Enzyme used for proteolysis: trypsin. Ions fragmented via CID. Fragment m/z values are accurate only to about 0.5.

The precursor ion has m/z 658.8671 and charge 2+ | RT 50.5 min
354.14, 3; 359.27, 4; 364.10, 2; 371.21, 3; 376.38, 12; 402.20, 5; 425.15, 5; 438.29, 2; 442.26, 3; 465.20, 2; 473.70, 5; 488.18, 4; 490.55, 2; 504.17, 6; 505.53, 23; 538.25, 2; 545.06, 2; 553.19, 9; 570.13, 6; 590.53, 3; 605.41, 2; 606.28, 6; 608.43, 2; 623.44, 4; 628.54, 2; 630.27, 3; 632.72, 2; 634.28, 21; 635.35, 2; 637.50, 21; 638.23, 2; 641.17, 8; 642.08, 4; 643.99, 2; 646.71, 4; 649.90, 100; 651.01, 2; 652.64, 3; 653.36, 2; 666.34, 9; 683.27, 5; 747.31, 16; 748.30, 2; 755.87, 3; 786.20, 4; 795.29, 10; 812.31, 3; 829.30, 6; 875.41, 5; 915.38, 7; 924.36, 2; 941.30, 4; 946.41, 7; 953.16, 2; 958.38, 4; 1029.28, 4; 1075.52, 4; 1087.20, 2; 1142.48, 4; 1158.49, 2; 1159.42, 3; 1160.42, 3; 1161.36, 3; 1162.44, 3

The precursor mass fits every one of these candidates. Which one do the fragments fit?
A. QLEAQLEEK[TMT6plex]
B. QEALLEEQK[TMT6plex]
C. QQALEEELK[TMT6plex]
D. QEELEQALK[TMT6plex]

A, which is QLEAQLEEK[TMT6plex].

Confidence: almost certain, 99%
Annotated peaks: 649.90 precursor-H2O(2+); 505.53 y2; 634.28 y3; 747.31 y4; 376.38 y1; 795.29 b7-NH3; 666.34 b6-NH3; 553.19 b5-NH3; 946.41 y6; 570.13 b5; 425.15 b4-NH3; 875.41 y5; 683.27 b6; 488.18 y2-NH3; 1075.52 y7; 941.30 b8; 354.14 b3-NH3; 442.26 b4; 371.21 b3; 812.31 b7; 635.35 y3 13C; 748.30 y4 13C